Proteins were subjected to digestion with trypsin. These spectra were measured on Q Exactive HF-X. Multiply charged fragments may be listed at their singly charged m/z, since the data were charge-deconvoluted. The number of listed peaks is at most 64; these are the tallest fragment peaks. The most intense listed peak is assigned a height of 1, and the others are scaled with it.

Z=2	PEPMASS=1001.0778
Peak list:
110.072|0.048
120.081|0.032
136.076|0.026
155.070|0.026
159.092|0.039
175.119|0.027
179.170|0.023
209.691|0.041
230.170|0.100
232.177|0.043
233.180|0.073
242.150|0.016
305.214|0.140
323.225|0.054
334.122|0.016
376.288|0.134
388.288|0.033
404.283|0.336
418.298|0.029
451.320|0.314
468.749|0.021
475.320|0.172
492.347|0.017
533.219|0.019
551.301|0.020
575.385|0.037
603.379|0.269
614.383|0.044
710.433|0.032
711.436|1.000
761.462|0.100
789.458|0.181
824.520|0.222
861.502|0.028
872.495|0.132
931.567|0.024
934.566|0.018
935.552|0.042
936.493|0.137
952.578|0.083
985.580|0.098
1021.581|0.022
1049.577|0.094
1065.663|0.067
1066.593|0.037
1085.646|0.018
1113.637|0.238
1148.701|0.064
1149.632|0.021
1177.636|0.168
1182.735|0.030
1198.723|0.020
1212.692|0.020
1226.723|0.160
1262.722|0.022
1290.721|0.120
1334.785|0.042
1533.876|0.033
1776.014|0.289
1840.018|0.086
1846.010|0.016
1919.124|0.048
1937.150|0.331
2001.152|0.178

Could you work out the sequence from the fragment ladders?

From precursor m/z 1001.0778 and charge 2+, the neutral mass comes to 2000.141 Da.

y series from the C-terminal end, starting value H2O + H+ (19.018):
y1 451.320: +432.302 = K(+304.21)
y2 614.383: +163.063 = Y
y3 711.436: +97.053 = P
y4 824.520: +113.084 = L/I
y5 952.578: +128.058 = Q
y6 1065.663: +113.085 = L/I
y7 1212.692: +147.029 = M(+15.99)
Interval from the last y ion to the full peptide (MH+): 788.46 = an open gap

The b-ion series, read from the N-terminus, with a start of 1.007 (one proton):
b1 404.283: +403.276 = V with the terminal +304.21
b2 475.320: +71.037 = A
b3 603.379: +128.059 = Q
b4 789.458: +186.079 = W
b5 936.493: +147.035 = M(+15.99)
b6 1049.577: +113.084 = L/I
b7 1177.636: +128.059 = Q
b8 1290.721: +113.085 = L/I
Delta (MH+ - H2O - last b): 692.42 = an open gap

Matched peptide: (+304.21)-VAQWM(+15.99)IQLPYK(+304.21). Calculated mass: 2000.141 Da. Caveat: nothing in these steps tells L from I.

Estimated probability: 0.99
Explained peaks:
- 136.076: imm Y
- 159.092: imm W
- 242.150: int. IQ
- 305.214: tag ion
- 334.122: int. WM(+15.99)
- 376.288: a1
- 404.283: b1
- 451.320: y1
- 475.320: b2
- 533.219: int. AQWM(+15.99)
- 575.385: a3
- 603.379: b3
- 614.383: y2
- 711.436: y3
- 761.462: a4
- 789.458: b4
- 824.520: y4
- 872.495: b5-CH4SO
- 935.552: y5-NH3
- 936.493: b5
- 952.578: y5
- 985.580: b6-CH4SO
- 1021.581: a6
- 1049.577: b6
- 1065.663: y6
- 1113.637: b7-CH4SO
- 1148.701: y7-CH4SO
- 1177.636: b7
- 1212.692: y7
- 1226.723: b8-CH4SO
- 1262.722: a8
- 1290.721: b8
- 1334.785: y8-CH4SO
- 1533.876: y10-CH4SO
- 2001.152: precursor